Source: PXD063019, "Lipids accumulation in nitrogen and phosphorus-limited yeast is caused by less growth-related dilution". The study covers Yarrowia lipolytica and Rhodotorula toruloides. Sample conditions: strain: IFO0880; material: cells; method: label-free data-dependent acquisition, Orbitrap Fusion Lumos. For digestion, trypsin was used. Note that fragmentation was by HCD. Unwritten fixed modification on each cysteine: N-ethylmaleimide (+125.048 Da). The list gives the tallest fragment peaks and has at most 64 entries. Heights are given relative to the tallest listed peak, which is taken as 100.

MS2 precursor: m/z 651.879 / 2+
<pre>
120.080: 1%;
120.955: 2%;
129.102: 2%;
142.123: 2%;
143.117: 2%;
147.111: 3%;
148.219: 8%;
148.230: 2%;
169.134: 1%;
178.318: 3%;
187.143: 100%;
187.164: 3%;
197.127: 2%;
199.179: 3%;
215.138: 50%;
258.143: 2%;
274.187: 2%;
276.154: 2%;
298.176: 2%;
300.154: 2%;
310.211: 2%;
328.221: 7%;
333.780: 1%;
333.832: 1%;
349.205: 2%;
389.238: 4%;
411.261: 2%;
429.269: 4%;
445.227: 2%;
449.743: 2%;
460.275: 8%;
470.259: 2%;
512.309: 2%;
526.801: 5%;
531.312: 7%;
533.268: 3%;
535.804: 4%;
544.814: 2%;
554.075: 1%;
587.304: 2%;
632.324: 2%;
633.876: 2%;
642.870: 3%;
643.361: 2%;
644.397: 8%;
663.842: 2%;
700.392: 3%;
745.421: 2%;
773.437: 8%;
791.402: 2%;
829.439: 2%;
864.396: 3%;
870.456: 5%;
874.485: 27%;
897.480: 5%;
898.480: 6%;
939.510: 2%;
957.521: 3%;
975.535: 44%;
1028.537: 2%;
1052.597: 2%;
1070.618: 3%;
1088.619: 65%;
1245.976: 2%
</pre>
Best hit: TILTTEIAALEK - 0.99
Modified residues: none
Monoisotopic mass: 1301.7442 Da
Intensity explained: 79%
Cleavages seen: 10 of 11
Observed mass: 1301.743 Da
Order not shown by the fragments: T1-I2
Peak assignments: 129.102 [y1-18], 147.111 [y1], 187.143 [a2], 197.127 [b2-18], 215.138 [b2], 258.143 [y2-18], 276.154 [y2], 310.211 [b3-18], 328.221 [b3], 389.238 [y3], 411.261 [b4-18], 429.269 [b4], 445.227 [int LTTE], 460.275 [y4], 512.309 [b5-18], 531.312 [y5], 535.804 [y10-18^2+], 544.814 [y10^2+], 642.870 [parent-18^2+], 643.361 [parent-17^2+], 644.397 [y6], 773.437 [y7], 874.485 [y8], 957.521 [y9-18], 975.535 [y9], 1088.619 [y10]